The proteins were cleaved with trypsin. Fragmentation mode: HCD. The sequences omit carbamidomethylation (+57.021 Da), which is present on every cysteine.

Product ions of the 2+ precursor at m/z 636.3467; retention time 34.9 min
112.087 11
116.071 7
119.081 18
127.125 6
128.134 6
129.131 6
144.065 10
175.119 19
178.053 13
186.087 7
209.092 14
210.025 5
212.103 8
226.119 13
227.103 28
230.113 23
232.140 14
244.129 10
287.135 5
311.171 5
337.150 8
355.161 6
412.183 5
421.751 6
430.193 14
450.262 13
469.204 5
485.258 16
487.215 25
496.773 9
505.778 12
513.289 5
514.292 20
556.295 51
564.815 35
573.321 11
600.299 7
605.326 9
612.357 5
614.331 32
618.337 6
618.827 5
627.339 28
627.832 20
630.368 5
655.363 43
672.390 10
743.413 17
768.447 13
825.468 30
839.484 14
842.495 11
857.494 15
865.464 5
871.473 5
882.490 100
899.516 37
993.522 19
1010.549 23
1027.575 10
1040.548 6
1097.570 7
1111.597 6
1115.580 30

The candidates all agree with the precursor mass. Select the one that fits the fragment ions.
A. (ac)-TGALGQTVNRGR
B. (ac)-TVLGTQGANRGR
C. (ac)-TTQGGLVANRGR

C = (ac)-TTQGGLVANRGR. Totals of matched b and y ions: 6 for A, 8 for B and 17 for C.

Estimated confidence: 0.99
Fragment ions: Imm-R-NH3 at 112.087 | a1 at 116.071 | b1 at 144.065 | y1 at 175.119 | internal QG at 186.087 | internal TQ-H2O at 212.103 | b2-H2O at 227.103 | internal TQ at 230.113 | y2 at 232.140 | internal TQG at 287.135 | b3-H2O at 355.161 | b4-H2O at 412.183 | y8++ at 421.751 | b4 at 430.193 | y9++ at 450.262 | b5-H2O at 469.204 | y4-NH3 at 485.258 | b5 at 487.215 | y10-NH3++ at 505.778 | y10++ at 514.292 | y5-NH3 at 556.295 | y11++ at 564.815 | y5 at 573.321 | b6 at 600.299 | parent-H2O++ at 627.339 | parent-NH3++ at 627.832 | y6-NH3 at 655.363 | y6 at 672.390 | y7-NH3 at 768.447 | y8-NH3 at 825.468 | y8 at 842.495 | y9-NH3 at 882.490 | y9 at 899.516 | y10-NH3 at 1010.549 | y10 at 1027.575 | b10 at 1040.548 | b11 at 1097.570 | y11-NH3 at 1111.597